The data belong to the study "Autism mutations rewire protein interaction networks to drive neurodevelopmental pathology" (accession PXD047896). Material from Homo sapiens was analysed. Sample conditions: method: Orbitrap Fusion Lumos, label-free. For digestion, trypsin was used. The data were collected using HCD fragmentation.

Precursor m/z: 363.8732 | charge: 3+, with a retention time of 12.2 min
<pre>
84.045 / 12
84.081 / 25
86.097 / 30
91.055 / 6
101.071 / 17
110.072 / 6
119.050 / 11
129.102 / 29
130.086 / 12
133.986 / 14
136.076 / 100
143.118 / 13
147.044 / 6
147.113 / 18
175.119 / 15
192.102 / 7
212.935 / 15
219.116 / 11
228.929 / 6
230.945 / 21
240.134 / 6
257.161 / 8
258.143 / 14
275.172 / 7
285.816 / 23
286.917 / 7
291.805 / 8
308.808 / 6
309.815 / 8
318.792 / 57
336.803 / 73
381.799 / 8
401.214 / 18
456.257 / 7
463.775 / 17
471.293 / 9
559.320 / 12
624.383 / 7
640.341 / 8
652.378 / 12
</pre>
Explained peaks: 147.113 [y1 +K], 275.172 [y2 +Q], 471.293 [y4 +PV], 463.775 [y8^2], 129.102 [y1-H2O], 130.086 [y1-NH3], 257.161 [y2-H2O], 258.143 [y2-NH3], 652.378 [y6-NH3], 456.257 [TRPT internal], 84.045 [Q-NH3 immonium], 84.081 [K-NH3 immonium], 101.071 [Q immonium], 136.076 [Y immonium]
Candidate: YTRPTPVQK (99%)
Mods: none | Chemical formula: C49H80N14O14 | Theoretical neutral mass: 1088.5978 Da | Bonds covered: 4 of 8 | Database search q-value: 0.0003 | Measured neutral mass: 1088.598 Da | Stretches of unproven order: T2-T5, P6-V7